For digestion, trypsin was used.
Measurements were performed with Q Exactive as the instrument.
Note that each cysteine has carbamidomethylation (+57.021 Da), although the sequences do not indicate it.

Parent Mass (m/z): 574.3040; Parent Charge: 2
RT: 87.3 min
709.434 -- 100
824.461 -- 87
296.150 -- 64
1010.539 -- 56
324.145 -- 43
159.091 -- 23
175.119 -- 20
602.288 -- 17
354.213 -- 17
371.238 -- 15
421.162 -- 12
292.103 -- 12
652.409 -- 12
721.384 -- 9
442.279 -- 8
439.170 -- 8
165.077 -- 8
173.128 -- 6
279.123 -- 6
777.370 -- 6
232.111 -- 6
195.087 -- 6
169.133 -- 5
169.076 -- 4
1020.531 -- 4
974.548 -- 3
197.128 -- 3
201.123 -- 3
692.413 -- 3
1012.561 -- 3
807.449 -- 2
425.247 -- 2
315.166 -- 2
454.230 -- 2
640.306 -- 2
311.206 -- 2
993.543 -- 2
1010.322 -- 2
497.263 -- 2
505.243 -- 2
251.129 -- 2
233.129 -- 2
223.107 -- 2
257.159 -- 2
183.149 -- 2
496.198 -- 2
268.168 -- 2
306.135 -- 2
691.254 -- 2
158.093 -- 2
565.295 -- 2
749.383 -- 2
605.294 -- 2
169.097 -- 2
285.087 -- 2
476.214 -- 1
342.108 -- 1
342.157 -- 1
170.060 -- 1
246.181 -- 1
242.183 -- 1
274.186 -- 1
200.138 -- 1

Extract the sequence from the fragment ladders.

Precursor m/z 574.3040, charge 2+, neutral mass 1146.593 Da.

The y ladder begins at 19.018 (water plus a proton) and is read from the C-terminus:
y1 175.119: +156.101 = R
y2 274.186: +99.067 = V
y3 371.238: +97.052 = P
y4 442.279: +71.041 = A
y6 652.409: +210.130 = tentatively L/I + P, order unknown
y7 709.434: +57.025 = G
y8 824.461: +115.027 = D
y9 1010.539: +186.078 = W
Last y ion to MH+: 137.06 = H

b-ion series, N-terminus onward, starting at 1.007 (a proton):
b2 324.145: +323.138 = tentatively H + W, order unknown
b3 439.170: +115.025 = D
b4 496.198: +57.028 = G
b 777.370: +281.172 = an unread stretch
Gap from the last b ion to MH+ - H2O: 352.22 = an unread stretch

The steps fix HWDG[gap 210.130]APVR, where a mass stands for residues that they leave open.

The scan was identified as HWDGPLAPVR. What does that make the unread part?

- PL: calculated 210.137, observed 210.130
Peptide mass: 1146.593 Da (calculated).

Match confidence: 99%
Labelled peaks: {"y1-17": 158.093, "Imm-W": 159.091, "internal-AP": 169.097, "internal-PV-28": 169.133, "y1": 175.119, "internal-PV": 197.128, "y2-17": 257.159, "y2": 274.186, "a2": 296.150, "b2-18": 306.135, "b2": 324.145, "y3-17": 354.213, "y3": 371.238, "b3-18": 421.162, "y4-17": 425.247, "b3": 439.170, "y4": 442.279, "b4": 496.198, "y9-17^2": 497.263, "p-18^2": 565.295, "y6": 652.409, "y7-17": 692.413, "y7": 709.434, "b7": 777.370, "y8-17": 807.449, "y8": 824.461, "y9": 1010.539}